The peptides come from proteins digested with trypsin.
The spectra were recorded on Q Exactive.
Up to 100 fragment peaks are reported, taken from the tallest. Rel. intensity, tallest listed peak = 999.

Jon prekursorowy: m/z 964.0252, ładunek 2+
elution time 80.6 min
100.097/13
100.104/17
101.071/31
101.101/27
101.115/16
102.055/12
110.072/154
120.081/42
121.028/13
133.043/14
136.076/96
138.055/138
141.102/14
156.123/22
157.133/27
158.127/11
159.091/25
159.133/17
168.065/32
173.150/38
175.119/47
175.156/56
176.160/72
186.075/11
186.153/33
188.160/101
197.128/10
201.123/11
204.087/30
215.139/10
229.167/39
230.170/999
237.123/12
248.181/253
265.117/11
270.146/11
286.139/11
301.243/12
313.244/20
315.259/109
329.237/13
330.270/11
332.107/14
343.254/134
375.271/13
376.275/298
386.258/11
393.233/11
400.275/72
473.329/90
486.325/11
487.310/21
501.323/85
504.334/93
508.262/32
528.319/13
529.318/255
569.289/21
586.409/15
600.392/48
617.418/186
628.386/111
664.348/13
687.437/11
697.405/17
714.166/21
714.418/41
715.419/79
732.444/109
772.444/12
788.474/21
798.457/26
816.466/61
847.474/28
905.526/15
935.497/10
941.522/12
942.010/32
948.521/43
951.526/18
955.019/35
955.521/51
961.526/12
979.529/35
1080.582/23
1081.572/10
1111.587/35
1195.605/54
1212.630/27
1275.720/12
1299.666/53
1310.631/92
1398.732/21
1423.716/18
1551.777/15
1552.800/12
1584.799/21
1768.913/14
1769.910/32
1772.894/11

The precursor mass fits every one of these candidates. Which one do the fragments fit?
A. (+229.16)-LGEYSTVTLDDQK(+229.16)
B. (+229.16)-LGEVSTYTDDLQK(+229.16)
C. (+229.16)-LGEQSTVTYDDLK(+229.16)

B fits best.

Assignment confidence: 0.99
Peak assignments: 101.071 immonium Q | 102.055 immonium E | 136.076 immonium Y | 230.170 tag ion | 237.123 internal-TY-CO | 265.117 internal-TY | 286.139 internal-GEV | 315.259 a1 | 332.107 internal-TDD | 343.254 b1 | 376.275 y1 | 400.275 b2 | 486.325 y2-H2O | 487.310 y2-NH3 | 501.323 a3 | 504.334 y2 | 529.318 b3 | 600.392 y3-NH3 | 617.418 y3 | 628.386 b4 | 697.405 b5-H2O | 715.419 b5 | 732.444 y4 | 788.474 a6 | 798.457 b6-H2O | 816.466 b6 | 847.474 y5 | 948.521 y6 | 955.019 prec-H2O++ | 955.521 prec-H2O++ 13C | 961.526 b7-H2O | 979.529 b7 | 1080.582 b8 | 1111.587 y7 | 1195.605 b9 | 1212.630 y8 | 1299.666 y9 | 1310.631 b10 | 1398.732 y10 | 1423.716 b11 | 1551.777 b12 | 1584.799 y12